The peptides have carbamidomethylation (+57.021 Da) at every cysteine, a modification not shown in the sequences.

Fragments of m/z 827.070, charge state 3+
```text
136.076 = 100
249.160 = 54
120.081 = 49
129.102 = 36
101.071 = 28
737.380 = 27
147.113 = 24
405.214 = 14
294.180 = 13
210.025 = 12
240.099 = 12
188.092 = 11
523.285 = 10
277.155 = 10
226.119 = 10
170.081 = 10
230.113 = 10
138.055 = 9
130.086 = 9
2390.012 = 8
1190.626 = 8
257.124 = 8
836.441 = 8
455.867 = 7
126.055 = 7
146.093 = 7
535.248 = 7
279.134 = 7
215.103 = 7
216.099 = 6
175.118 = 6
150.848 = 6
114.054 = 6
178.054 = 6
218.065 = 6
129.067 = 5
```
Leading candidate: YLQQFNTNFDENKVDVTQFK selected as M+1, 90%
Elemental formula: C112H164N28O36 | Calculated monoisotopic mass: 2477.1863 Da | Matched intensity: 75% | Backbone bonds with an ion: 7 of 19 | Protein match: Cilia- and flagella-associated protein 54 (CFAP54, Q96N23) | Position in protein: 154-173 | Organism: Homo sapiens | Measured neutral mass: 2478.188 Da (M+1 peak) | Stretches of unproven order: Y1-L2, Q4-K13, D15-V16, T17-Q18
What each peak is: 136.076 imm Y; 249.160 a2; 120.081 imm F; 129.102 y1-H2O; 101.071 imm Q; 737.380 y6; 147.113 y1; 405.214 b3; 294.180 y2; 523.285 y4; 277.155 b2; 230.113 TQ internal; 130.086 y1-NH3; 1190.626 y10-NH3; 257.124 QQ internal; 836.441 y7; 215.103 VD internal; 216.099 NT internal

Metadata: organism=Homo sapiens. The peptides result from digestion with trypsin. Tandem mass spectra were obtained by HCD.